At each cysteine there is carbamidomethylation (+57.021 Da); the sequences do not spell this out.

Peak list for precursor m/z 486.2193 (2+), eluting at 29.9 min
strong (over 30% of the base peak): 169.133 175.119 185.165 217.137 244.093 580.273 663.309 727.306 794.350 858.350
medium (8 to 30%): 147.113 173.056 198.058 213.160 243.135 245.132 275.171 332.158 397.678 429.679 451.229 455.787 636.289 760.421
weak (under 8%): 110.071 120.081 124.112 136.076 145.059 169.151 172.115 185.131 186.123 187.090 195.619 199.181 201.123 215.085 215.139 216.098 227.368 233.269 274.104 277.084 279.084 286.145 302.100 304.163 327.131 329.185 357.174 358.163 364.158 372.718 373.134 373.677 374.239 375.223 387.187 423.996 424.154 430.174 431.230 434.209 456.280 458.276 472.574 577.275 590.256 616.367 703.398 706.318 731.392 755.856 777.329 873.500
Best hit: IMM[+15.9949]EFER
P(correct): 0.99
Molecular formula: C41H66N10O13S2
Precursor mass error: -1.2 ppm
Matched intensity: 55%
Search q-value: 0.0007
Protein match: Charged multivesicular body protein 2a (CHMP2A, O43633)
Protein's organism: Homo sapiens
Assigned peaks:
| m/z | ion |
|---|---|
| 175.12 | y1 |
| 304.16 | y2 |
| 451.23 | y3 |
| 580.27 | y4 |
| 727.31 | y5 |
| 364.16 | y5^2 |
| 858.35 | y6 |
| 429.68 | y6^2 |
| 245.13 | b2 |
| 434.21 | y3-NH3 |
| 663.31 | y5-CH4SO |
| 332.16 | y5-CH4SO^2 |
| 794.35 | y6-CH4SO |
| 397.68 | y6-CH4SO^2 |
| 217.14 | a2 |
| 424.15 | int M[+15.9949]EF |
| 120.08 | imm(F) |

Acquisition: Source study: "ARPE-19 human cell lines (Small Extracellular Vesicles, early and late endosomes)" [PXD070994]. The analysed material came from Homo sapiens. Digestion: trypsin. Mass spectrometer used: Q Exactive HF.